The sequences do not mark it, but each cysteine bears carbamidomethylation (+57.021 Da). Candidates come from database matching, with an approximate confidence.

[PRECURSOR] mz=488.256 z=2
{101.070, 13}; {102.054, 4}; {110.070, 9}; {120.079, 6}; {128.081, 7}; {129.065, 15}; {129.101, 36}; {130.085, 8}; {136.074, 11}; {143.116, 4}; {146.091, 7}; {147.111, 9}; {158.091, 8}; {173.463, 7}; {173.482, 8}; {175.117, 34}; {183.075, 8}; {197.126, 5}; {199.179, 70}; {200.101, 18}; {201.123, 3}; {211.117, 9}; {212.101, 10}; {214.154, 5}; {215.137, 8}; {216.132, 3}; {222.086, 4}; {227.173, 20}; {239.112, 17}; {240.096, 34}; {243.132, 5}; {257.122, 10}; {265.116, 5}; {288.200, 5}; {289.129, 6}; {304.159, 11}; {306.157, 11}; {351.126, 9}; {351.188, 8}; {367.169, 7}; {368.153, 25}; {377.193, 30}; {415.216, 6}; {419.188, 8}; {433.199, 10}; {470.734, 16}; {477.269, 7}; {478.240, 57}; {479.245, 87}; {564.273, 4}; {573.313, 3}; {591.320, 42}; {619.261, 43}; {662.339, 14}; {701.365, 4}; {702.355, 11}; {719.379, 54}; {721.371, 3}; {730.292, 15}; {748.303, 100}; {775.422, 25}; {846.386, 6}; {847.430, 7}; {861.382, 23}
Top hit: QQQLTAMR (prob. 0.99)
PTMs: none
Matched intensity: 45%
Fragment annotation: 479.245 precursor-H2O++ | 478.240 y4 | 719.379 y6 | 591.320 y5 | 175.117 y1 | 240.096 b2-NH3 | 377.193 y3 | 368.153 b3-NH3 | 239.112 b2-H2O | 101.070 a1 | 306.157 y2 | 702.355 y6-NH3 | 257.122 b2 | 215.137 LT internal | 158.091 y1-NH3 | 351.188 y6-H2O++ | 847.430 y7 | 367.169 b3-H2O | 415.216 y7-H2O++ | 289.129 y2-NH3 | 197.126 LT-H2O internal | 701.365 y6-H2O | 573.313 y5-H2O
Likely interfering peptide: LLEGEEER [z=2] - 227.173 b2 | 304.159 y2 | 433.199 y3 | 619.261 y5 | 748.303 y6 | 861.382 y7

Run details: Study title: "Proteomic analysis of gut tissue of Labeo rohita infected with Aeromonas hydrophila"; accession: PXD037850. Biological source: Labeo rohita. Digestion: trypsin. Mass spectrometer Orbitrap Fusion, fragmentation HCD.